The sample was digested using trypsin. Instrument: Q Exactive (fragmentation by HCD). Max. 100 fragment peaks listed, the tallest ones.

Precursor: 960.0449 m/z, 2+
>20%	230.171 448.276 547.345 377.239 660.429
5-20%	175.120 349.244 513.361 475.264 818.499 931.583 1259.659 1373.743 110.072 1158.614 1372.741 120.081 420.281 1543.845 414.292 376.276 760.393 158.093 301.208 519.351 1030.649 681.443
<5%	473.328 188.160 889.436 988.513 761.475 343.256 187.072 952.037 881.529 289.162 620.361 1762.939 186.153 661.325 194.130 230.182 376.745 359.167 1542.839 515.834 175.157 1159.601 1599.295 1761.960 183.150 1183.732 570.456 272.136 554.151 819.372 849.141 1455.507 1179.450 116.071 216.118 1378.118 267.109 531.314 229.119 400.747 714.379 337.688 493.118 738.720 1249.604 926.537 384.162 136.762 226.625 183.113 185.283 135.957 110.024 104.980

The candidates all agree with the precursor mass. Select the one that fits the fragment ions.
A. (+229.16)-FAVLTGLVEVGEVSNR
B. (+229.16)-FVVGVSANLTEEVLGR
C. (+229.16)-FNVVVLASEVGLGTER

Best fit: A
Tally of matched b and y ions: 19 for A, 4 for B and 3 for C.

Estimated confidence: 99%
Fragment assignments:
y1 175.120
y2 289.162
y4 475.264
y6 661.325
y7 760.393
y8 889.436
y9 988.513
y11 1158.614
y12 1259.659
y13 1372.741
y15 1542.839
b1 377.239
b2 448.276
b3 547.345
b4 660.429
b5 761.475
b6 818.499
b7 931.583
b8 1030.649
y1-NH3 158.093
y2-NH3 272.136
y3-NH3 359.167
a1 349.244
a2 420.281
a3 519.351
internal GE 187.072
internal VE 229.119
imm F 120.081
tag ion 230.171
y13 M+1 1373.743